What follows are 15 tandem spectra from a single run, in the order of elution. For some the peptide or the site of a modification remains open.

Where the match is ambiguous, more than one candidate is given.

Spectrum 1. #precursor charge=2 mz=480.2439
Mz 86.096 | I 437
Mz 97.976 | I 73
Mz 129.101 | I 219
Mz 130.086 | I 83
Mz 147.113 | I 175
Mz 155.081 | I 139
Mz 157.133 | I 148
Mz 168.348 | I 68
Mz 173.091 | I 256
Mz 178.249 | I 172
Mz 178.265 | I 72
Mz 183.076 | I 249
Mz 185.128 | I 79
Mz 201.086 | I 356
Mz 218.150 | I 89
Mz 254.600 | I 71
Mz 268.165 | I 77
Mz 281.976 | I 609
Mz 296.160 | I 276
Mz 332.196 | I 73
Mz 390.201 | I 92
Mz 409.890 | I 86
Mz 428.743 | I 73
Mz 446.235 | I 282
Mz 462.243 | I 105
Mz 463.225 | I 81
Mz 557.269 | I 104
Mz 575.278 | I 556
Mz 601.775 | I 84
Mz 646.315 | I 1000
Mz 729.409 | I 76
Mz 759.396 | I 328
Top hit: EALAENNAK
Conf.: 99%
Modified residues: none; Stretches of unproven order: E1-A2
Fragment annotation: y1 147.113; y2 218.150; y3 332.196; y4 446.235; y5 575.278; y6 646.315; y7 759.396; b2 201.086; y1-H2O 129.101; y1-NH3 130.086; y5-H2O 557.269; b2-H2O 183.076; b3-H2O 296.160; a2 173.091; int AL-CO 157.133; int AL 185.128; immonium L/I 86.096

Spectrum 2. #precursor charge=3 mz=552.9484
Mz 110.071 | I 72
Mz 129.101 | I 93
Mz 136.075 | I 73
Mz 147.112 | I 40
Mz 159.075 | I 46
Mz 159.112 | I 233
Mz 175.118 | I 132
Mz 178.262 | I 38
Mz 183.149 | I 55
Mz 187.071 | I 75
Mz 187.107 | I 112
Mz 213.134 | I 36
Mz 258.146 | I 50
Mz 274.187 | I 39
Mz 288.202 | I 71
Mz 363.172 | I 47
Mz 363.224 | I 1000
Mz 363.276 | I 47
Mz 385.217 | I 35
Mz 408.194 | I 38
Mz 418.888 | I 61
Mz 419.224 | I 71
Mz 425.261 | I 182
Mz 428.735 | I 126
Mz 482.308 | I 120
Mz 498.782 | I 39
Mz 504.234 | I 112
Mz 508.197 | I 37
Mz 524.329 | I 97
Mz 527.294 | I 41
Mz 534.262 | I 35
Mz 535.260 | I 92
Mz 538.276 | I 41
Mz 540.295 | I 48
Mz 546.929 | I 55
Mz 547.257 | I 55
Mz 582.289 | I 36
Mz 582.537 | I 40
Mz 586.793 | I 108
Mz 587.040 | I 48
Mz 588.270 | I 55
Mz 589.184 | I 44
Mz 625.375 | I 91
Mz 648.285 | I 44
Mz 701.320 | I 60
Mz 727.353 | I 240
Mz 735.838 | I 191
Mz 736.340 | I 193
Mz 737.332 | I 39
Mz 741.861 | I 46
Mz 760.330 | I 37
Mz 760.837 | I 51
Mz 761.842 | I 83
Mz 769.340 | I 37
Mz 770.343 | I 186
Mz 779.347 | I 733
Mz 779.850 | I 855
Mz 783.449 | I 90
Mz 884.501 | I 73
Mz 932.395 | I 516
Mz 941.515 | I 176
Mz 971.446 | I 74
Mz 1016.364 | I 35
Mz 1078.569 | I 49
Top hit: SVTDEERDSRPPIR
Conf.: 90%
Modified residues: none; Stretches of unproven order: S1-V2, T3-E6, R7-D8, S9-R10
Fragment annotation: y1 175.118; y2 288.202; y4 482.308; y6^2+ 363.224; y8^2+ 498.782; b2 187.107; b8 932.395; b10^2+ 588.270; b13^2+ 741.861; y12-NH3^2+ 727.353; a2 159.112

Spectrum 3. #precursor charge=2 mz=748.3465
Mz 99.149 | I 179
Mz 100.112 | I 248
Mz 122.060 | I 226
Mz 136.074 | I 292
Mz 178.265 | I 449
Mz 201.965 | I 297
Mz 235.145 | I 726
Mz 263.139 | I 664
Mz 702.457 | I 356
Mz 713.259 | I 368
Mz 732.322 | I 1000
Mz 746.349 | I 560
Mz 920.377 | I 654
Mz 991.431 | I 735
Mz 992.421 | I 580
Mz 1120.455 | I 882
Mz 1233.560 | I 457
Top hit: VYIEAC[+71.0371]ANEEQR
Conf.: 90%
Fragment annotation: y6 746.349; y7 920.377; y8 991.431; y9 1120.455; y10 1233.560; b2 263.139; a2 235.145; immonium Y 136.074

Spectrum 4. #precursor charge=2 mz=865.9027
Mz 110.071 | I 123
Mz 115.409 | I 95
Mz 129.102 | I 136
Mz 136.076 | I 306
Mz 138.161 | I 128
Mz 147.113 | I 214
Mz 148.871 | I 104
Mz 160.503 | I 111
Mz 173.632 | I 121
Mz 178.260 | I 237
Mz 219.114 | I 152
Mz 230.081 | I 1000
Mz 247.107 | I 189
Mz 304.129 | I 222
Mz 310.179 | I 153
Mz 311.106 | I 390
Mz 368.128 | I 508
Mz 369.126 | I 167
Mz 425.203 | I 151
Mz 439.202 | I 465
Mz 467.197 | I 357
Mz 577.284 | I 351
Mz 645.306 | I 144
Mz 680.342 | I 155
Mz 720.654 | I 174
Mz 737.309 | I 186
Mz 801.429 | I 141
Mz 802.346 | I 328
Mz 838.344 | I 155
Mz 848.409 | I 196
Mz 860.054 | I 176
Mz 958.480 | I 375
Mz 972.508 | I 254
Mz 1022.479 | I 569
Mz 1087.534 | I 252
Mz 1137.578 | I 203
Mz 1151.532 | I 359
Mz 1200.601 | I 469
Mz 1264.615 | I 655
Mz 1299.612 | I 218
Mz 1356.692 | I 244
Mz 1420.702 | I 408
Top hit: YM[Oxidation]GVIEGM[Oxidation]QITEAEK
Conf.: 99%
Modified residues: oxidation on M2 and oxidation on M8; Stretches of unproven order: Y1-M2, G7-I10, T11-E14
Fragment annotation: y1 147.113; y5 577.284; y9 1022.479; y10 1151.532; y11 1264.615; y13 1420.702; b2 311.106; b3 368.128; b4 467.197; y1-H2O 129.102; y9-CH4SO 958.480; y10-CH4SO 1087.534; b2-CH4SO 247.107; b3-CH4SO 304.129; a4 439.202; immonium Y 136.076

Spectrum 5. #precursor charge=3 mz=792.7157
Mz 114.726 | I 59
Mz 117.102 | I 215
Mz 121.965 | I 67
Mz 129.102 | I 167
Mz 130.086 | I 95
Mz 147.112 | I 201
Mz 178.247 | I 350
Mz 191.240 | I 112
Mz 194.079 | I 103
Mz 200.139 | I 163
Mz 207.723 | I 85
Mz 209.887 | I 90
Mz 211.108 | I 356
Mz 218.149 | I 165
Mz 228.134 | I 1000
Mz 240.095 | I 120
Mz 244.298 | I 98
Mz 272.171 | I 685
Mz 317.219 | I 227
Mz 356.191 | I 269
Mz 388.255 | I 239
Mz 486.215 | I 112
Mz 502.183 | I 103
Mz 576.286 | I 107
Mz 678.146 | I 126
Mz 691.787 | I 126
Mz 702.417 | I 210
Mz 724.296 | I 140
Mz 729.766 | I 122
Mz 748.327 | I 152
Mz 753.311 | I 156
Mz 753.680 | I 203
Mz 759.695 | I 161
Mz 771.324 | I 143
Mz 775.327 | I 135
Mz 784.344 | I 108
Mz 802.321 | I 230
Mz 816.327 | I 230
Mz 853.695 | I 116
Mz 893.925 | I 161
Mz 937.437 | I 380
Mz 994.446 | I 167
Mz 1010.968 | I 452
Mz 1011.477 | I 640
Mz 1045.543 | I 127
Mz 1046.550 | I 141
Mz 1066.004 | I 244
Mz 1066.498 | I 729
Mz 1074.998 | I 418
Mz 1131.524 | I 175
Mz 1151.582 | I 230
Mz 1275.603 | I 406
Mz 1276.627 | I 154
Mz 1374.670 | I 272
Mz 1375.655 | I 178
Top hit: VQQFSSTSHVDDEDVNSIAVAK
Conf.: 99%
Modified residues: none; Stretches of unproven order: S6-H9, E13-V15, N16-I18
Fragment annotation: y1 147.112; y2 218.149; y3 317.219; y4 388.255; y7 702.417; y10 1045.543; y12 1275.603; y13 1374.670; y17^2+ 893.925; y18^2+ 937.437; y19^2+ 1010.968; y20^2+ 1074.998; y21^3+ 759.695; b2 228.134; b3 356.191; y1-H2O 129.102; y1-NH3 130.086; y20-H2O^2+ 1066.004; y20-NH3^2+ 1066.498; b2-NH3 211.108; a2 200.139; y19^2+ isotope 1011.477; y10 isotope 1046.550

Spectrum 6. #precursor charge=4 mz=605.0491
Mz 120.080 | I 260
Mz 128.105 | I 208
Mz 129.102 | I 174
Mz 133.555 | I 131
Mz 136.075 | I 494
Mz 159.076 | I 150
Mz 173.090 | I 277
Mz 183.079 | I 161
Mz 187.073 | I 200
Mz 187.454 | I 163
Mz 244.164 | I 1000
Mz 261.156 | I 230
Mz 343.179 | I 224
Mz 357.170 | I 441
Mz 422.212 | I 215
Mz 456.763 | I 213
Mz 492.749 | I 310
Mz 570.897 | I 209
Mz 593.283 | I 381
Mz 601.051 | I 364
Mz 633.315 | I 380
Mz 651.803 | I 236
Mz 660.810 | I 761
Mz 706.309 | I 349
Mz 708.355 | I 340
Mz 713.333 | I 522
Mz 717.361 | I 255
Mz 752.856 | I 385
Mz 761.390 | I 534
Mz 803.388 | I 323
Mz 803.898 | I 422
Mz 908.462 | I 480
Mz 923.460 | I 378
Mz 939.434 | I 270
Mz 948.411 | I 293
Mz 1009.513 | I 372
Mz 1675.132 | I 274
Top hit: DANKFHVTALGGTFDHIHDGHK
Conf.: 90%
Modified residues: none; Stretches of unproven order: D1-A2, N3-H6, G11-D15, H16-I17, H18-K22
Fragment annotation: y5 593.283; y7^2+ 422.212; y12^2+ 660.810; y13^2+ 717.361; y14^2+ 752.856; y15^2+ 803.388; b2 187.073; b6 713.333; b6^2+ 357.170; b9^2+ 492.749; y1-H2O 129.102; y12-H2O^2+ 651.803; y13-H2O^2+ 708.355; a2 159.076; immonium F 120.080

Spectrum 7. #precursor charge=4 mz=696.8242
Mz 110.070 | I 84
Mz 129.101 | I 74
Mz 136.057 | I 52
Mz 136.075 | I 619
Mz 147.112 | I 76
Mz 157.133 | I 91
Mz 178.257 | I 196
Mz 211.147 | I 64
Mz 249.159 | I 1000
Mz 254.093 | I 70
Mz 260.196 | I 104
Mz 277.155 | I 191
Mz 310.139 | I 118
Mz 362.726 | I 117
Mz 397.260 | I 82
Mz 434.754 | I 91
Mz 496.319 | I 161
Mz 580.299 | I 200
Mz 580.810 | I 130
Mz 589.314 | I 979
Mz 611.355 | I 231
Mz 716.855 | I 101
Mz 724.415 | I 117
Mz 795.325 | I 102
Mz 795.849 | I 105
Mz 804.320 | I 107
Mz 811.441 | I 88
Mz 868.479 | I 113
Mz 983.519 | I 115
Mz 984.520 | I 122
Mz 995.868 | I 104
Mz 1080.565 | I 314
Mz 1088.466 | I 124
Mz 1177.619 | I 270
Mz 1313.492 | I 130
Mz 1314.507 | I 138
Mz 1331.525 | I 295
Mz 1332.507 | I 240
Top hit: YLGGENDNDLDHYTPPDGSLDVHLK
Conf.: 90%
Modified residues: none; Stretches of unproven order: Y1-L2, G3-T14, G18-S19
Fragment annotation: y1 147.112; y2 260.196; y3 397.260; y4 496.319; y5 611.355; y6^2+ 362.726; y8 868.479; y8^2+ 434.754; y9 983.519; y10 1080.565; y11 1177.619; y11^2+ 589.314; b2 277.155; b14^2+ 804.320; y1-H2O 129.101; y11-H2O^2+ 580.299; y11-NH3^2+ 580.810; b14-H2O^2+ 795.325; a2 249.159; int PPD 310.139; immonium H 110.070; immonium Y 136.075; y9 isotope 984.520

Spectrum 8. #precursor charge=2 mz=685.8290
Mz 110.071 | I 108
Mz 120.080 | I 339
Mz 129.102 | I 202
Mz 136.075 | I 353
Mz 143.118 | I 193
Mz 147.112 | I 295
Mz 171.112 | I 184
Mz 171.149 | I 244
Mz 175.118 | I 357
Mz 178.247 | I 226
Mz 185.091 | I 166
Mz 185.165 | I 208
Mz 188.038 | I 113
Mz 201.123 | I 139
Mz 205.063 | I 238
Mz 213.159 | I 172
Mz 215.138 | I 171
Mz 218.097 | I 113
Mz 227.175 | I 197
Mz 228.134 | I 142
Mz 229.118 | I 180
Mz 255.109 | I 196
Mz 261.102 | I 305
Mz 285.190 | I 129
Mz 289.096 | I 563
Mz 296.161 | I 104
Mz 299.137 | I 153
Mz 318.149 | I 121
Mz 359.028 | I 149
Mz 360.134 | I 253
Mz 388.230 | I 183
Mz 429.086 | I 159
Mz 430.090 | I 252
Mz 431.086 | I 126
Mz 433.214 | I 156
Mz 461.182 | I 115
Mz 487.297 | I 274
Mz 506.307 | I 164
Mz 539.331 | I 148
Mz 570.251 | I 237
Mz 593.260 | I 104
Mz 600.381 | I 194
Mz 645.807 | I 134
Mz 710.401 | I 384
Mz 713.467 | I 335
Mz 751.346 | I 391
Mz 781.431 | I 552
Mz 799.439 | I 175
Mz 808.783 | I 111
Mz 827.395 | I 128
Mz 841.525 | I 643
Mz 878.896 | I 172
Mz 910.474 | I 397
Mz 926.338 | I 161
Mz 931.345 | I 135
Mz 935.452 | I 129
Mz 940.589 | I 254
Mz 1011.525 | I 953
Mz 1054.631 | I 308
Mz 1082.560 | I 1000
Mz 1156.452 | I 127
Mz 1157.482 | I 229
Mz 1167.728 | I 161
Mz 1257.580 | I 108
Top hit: NC[+71.0371]ATEAGFFAIR
Conf.: 90%
Fragment annotation: y1 175.118; y4 506.307; y6 710.401; y7 781.431; y8 910.474; y9 1011.525; y10 1082.560; b2 289.096; b3 360.134; b4 461.182; a2 261.102; immonium F 120.080
Probably mixed in: GM[Oxidation]LNVQLLVVNR (2+), giving b2 205.063; b3 318.149; y3 388.230; y4 487.297; y5 600.381; y6 713.467; y7 841.525; y8 940.589; y9 1054.631

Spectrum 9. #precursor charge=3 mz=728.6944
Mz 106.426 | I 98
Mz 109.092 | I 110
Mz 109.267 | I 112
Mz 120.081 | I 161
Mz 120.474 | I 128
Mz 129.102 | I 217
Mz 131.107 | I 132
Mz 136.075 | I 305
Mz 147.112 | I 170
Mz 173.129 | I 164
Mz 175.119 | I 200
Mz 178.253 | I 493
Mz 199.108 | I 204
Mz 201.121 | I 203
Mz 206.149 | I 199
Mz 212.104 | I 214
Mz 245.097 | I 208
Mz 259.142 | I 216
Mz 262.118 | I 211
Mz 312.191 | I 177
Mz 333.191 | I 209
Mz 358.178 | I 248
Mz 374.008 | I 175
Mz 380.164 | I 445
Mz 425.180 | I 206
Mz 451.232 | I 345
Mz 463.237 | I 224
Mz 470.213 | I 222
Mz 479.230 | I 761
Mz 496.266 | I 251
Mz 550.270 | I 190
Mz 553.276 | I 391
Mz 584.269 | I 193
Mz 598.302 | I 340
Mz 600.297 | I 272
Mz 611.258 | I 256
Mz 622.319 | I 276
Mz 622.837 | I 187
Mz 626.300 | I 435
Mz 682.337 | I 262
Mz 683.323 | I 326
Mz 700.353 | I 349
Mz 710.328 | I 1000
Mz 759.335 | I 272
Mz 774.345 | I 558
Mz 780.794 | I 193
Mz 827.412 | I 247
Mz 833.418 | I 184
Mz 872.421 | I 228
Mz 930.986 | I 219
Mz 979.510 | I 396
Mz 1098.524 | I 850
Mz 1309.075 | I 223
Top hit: TGNELPM[+15.9949]ILTPNIC[+71.0371]GPDPSK
Conf.: 45%
Alternatives: TGNELPM[+15.9949]ILTPNLC[+71.0371]GPDPSK (45%)
These differ only by I and L, which have the same mass.
Fragment annotation under the best match: y1 147.112; y6 600.297; y7 774.345; y10 1098.524; b7 759.335; b8 872.421; y1-H2O 129.102

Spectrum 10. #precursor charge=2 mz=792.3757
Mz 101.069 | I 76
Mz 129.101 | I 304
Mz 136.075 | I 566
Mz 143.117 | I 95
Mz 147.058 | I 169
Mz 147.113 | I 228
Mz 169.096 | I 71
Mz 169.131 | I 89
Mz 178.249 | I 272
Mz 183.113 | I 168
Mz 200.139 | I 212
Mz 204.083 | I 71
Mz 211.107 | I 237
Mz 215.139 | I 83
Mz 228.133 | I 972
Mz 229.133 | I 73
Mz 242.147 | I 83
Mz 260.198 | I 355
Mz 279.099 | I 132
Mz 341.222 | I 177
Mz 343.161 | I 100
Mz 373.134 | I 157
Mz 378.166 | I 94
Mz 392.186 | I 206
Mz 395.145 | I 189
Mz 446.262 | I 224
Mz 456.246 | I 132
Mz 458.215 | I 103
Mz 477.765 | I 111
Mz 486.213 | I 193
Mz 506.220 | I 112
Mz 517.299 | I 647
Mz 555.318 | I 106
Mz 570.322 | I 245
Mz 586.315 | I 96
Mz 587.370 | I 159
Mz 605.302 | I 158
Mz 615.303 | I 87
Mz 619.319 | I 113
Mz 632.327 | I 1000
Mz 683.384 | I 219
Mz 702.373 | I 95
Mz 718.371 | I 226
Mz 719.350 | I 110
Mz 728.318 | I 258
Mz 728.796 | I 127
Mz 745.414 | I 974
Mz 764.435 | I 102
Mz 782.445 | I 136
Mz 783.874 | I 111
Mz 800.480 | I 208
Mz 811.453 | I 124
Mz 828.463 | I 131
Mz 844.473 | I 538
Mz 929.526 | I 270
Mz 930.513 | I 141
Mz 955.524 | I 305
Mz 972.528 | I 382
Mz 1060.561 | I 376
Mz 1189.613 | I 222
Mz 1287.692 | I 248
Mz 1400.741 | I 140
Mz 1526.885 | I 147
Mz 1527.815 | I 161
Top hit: YGC[+71.0371]EMENVDVLLK
Conf.: 90%
Fragment annotation: y1 147.113; y2 260.198; y5 587.370; y7 800.480; y8 929.526; y9 1060.561; y10 1189.613; b3 395.145; y1-H2O 129.101; y10-H2O^2+ 586.315; precursor-NH3^2+ 783.874; immonium Y 136.075

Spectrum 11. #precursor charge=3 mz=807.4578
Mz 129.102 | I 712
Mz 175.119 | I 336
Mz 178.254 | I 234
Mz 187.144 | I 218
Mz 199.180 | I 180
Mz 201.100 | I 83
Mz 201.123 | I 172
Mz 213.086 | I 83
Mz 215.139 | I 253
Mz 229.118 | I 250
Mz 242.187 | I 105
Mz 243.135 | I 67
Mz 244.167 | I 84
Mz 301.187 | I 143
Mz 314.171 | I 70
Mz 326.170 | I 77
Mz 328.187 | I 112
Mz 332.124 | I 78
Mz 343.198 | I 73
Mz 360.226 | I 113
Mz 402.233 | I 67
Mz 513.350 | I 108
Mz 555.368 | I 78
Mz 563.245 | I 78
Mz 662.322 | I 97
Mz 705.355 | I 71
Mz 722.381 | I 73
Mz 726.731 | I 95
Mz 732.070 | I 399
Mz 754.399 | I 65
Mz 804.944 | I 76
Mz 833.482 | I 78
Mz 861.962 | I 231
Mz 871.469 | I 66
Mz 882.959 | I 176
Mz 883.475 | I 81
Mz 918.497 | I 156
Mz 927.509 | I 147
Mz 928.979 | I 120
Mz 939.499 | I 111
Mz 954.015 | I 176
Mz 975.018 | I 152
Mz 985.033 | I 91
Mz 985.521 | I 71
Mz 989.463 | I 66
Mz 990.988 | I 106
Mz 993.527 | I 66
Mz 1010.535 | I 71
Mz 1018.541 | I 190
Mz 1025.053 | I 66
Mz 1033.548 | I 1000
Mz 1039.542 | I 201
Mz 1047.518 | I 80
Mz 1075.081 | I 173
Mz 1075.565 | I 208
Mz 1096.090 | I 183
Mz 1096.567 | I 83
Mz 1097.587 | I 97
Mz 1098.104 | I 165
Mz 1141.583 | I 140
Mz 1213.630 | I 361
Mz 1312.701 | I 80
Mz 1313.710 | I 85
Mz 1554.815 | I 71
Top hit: LLKPDLSVELVPLRDVC[+71.0371]GPTGK
Conf.: 90%
Fragment annotation: y4 402.233; y11 1213.630; y12 1312.701; y14 1554.815; y17^2+ 927.509; y19^2+ 1033.548; y20^2+ 1097.587; y20^3+ 732.070; y1-H2O 129.102; y16-H2O^2+ 861.962; y17-H2O^2+ 918.497; a2 199.180; int PDL 326.170; y12 isotope 1313.710

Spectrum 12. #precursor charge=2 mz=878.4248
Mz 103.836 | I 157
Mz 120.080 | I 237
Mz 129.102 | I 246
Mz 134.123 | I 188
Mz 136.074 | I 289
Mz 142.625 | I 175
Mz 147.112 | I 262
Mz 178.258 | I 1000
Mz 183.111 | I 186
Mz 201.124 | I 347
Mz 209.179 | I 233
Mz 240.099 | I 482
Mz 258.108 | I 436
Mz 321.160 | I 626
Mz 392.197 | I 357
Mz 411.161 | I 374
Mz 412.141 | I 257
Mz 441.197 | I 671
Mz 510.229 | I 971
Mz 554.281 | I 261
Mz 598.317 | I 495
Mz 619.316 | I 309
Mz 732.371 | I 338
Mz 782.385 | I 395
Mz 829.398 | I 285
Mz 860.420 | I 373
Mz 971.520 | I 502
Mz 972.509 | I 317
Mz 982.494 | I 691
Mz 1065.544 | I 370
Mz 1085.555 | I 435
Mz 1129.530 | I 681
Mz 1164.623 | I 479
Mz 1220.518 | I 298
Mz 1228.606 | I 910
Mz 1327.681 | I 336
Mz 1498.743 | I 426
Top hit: EQGNVVM[+15.9949]SLYNLAC[+71.0371]K
Conf.: 90%
Fragment annotation: y1 147.112; y2 321.160; y3 392.197; y5 619.316; y6 782.385; y8 982.494; y9 1129.530; y10 1228.606; y11 1327.681; y13 1498.743; b2 258.108; y1-H2O 129.102; y9-CH4SO 1065.544; b2-H2O 240.099; b4-H2O 411.161; b4-NH3 412.141; b5-H2O 510.229; int SL-H2O 183.111; int SL 201.124; immonium Y 136.074

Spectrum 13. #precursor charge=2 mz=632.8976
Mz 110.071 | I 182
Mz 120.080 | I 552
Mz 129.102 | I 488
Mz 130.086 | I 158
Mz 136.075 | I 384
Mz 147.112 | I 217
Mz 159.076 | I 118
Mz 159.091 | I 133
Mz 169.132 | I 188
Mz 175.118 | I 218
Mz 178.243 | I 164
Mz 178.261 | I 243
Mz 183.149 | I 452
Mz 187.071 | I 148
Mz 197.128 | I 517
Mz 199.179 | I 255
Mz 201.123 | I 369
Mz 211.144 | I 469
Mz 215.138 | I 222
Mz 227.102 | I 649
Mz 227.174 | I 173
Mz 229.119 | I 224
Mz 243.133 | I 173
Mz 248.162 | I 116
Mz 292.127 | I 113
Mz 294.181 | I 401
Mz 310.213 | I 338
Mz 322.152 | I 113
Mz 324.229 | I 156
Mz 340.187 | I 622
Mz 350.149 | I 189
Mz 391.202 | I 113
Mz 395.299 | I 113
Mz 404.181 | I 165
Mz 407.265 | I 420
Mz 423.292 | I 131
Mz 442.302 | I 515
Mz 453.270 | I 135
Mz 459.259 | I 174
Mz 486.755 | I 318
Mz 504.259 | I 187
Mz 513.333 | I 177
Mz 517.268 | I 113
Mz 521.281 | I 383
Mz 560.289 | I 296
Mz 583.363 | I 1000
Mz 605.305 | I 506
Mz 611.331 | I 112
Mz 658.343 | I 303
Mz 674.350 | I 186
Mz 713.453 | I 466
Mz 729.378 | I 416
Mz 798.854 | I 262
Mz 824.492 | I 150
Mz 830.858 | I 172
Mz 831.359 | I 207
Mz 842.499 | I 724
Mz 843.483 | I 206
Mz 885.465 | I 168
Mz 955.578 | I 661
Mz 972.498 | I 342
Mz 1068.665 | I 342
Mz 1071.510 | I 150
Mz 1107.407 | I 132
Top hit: VPLIESLAPVVK
Conf.: 99%
Modified residues: none; Stretches of unproven order: S6-L7, P9-V11
Fragment annotation: y1 147.112; y4 442.302; y5 513.333; y7 713.453; y8 842.499; y9 955.578; y10 1068.665; y11^2+ 583.363; b2 197.128; b3 310.213; b4 423.292; y1-H2O 129.102; y1-NH3 130.086; y8-H2O 824.492; a2 169.132; a4 395.299; int PLI 324.229; int PLIE 453.270

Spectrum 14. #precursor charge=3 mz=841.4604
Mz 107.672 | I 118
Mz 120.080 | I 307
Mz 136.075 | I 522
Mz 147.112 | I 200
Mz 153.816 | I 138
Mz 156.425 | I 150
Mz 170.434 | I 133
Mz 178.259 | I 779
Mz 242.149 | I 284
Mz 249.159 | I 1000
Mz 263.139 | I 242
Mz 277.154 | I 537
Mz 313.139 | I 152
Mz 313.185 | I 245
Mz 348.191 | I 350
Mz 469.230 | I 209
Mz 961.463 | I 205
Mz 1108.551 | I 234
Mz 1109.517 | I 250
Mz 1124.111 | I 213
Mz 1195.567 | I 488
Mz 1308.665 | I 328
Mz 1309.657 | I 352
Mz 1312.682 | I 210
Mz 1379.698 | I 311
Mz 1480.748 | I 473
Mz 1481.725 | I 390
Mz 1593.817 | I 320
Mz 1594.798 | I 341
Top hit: LYAAGLLQVLTALSFTNEAYHVK
Conf.: 90%
Modified residues: none; Stretches of unproven order: L1-Y2, A4-V9, T16-V22
Fragment annotation: y1 147.112; y8 961.463; y9 1108.551; y10 1195.567; y11 1308.665; y12 1379.698; y13 1480.748; y14 1593.817; b2 277.154; b3 348.191; a2 249.159; int LQ 242.149; int AAGL 313.185; immonium F 120.080; immonium Y 136.075; y11 isotope 1309.657

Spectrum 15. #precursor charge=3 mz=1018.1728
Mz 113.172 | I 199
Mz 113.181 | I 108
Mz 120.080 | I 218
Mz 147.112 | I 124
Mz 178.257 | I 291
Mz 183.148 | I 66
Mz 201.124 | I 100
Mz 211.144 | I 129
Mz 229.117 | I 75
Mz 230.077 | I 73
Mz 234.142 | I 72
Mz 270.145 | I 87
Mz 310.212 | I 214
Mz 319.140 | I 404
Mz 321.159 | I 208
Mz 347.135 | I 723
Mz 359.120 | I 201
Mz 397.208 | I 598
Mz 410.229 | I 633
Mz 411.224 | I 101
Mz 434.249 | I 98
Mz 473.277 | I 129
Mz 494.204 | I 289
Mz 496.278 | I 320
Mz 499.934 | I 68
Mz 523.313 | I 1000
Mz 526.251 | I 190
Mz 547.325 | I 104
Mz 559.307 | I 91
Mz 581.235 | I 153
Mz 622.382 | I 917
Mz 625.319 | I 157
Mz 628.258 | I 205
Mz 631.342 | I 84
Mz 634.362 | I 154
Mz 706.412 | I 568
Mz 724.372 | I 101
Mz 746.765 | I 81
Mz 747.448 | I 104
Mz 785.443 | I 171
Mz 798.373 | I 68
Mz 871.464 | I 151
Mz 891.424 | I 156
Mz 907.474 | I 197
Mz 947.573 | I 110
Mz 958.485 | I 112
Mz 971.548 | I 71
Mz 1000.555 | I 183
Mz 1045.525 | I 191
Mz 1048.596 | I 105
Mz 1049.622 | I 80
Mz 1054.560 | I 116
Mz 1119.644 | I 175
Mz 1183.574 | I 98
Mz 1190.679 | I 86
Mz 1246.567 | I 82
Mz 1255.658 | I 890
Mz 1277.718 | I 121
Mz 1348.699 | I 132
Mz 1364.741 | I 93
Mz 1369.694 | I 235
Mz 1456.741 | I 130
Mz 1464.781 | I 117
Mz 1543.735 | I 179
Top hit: DGGEPATPEDIYLTTGASSAATSLLSLLC[+71.0371]K
Conf.: 90%
Fragment annotation: y1 147.112; y2 321.159; y3 434.249; y4 547.325; y5 634.362; y6 747.448; y8 947.573; y9 1048.596; y10 1119.644; y11 1190.679; y12 1277.718; y13 1364.741; b3 230.077; b4 359.120; b7 628.258

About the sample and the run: Digestion of the proteins employed trypsin. Fragmented using HCD.